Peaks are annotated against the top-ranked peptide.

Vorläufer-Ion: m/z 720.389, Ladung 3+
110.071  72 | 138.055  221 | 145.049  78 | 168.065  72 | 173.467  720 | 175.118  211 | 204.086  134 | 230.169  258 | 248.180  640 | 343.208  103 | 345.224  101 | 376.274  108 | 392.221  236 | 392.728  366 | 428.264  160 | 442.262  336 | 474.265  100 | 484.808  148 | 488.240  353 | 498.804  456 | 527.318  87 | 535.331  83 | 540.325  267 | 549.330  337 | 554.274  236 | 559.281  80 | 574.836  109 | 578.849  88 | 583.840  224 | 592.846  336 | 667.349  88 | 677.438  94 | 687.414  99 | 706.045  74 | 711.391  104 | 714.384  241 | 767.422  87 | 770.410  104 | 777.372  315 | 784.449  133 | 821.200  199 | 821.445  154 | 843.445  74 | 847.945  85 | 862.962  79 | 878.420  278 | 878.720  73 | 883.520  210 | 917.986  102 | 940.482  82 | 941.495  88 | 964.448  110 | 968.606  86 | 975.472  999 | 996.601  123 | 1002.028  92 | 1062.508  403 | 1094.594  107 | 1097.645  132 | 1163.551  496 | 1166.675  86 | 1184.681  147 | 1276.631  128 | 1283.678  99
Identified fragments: y1 +R 175.118; y3 +GL 345.224; y4 +E 474.265; y7 +SSE 777.372; y8 +T 878.420; y9 +P 975.472; y9(2+) 488.240; y10 +S 1062.508; y11 +T 1163.551; y12 +L 1276.631; b5 784.449; b5(2+) 392.728; b6 +V 883.520; b6(2+) 442.262; b7 +L 996.601; b7(2+) 498.804; b8 +T 1097.645; b8(2+) 549.330; b9 +S 1184.681; b9(2+) 592.846; b14(2+) 843.445; b5-NH3 767.422; b8-H2O(2+) 540.325; b9-H2O 1166.675; b9-H2O(2+) 583.840; b13-NH3(2+) 770.410; a7 968.606; p-H2O(3+) 714.384; intact tag 230.169
Ranked matches:
1. (tmt)-RPATEVLTSPTSSEEGLR: very strong, 99%
Mods: a TMT 6/10/11-plex tag on the N-terminus | Molecular formula: C88[13C]4H156N25[15N]O33 | Calculated mass: 2158.1433 Da | Explained intensity: 59% | Bonds covered: 10 of 17 | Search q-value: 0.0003 | Source protein: non-specific serine/threonine protein kinase (CTHT_0041750, G0SAC2) | Observed mass: 2158.145 Da | Order not fixed by the main ion series: R1-E5, S12-E14, G16-L17

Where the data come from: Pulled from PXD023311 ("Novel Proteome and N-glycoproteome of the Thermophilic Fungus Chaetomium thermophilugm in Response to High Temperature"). The origin of the sample is Thermochaetoides thermophila. Proteolytic enzyme: trypsin. Instrument: Q Exactive Plus, HCD.